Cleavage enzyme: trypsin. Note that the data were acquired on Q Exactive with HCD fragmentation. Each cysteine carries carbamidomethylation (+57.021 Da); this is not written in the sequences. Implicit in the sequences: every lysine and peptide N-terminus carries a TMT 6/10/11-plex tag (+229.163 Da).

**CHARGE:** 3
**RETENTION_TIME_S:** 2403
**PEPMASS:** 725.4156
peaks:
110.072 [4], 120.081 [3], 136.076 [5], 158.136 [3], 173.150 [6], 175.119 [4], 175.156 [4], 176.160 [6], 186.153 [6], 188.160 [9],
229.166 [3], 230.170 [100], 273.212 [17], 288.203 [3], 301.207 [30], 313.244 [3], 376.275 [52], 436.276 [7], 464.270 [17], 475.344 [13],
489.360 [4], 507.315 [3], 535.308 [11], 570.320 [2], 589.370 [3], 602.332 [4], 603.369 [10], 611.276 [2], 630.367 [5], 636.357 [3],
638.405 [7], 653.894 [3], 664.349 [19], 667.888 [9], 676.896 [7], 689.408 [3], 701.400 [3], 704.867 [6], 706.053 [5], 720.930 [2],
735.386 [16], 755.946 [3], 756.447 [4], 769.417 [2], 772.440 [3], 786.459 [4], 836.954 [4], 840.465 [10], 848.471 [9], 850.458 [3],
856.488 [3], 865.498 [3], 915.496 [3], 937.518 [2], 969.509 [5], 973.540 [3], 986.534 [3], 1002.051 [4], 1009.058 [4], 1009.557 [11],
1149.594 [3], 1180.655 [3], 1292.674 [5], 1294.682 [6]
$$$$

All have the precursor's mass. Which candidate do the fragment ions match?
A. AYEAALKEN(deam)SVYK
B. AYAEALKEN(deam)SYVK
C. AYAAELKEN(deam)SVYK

The answer is B, AYAEALKEN(deam)SYVK.

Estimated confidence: highly likely, 95%
Peak labels: [(376.28, "y1"), (475.34, "y2"), (638.41, "y3"), (840.47, "y5"), (969.51, "y6"), (755.95, "y9²⁺"), (937.52, "y12²⁺"), (301.21, "b1"), (464.27, "b2"), (535.31, "b3"), (664.35, "b4"), (735.39, "b5"), (848.47, "b6"), (603.37, "b7²⁺"), (667.89, "b8²⁺"), (850.46, "b11²⁺"), (273.21, "a1"), (436.28, "a2"), (507.32, "a3"), (636.36, "a4"), (602.33, "int. KEN(deam)"), (136.08, "immonium Y"), (230.17, "cleaved tag"), (756.45, "y9²⁺ 13C")]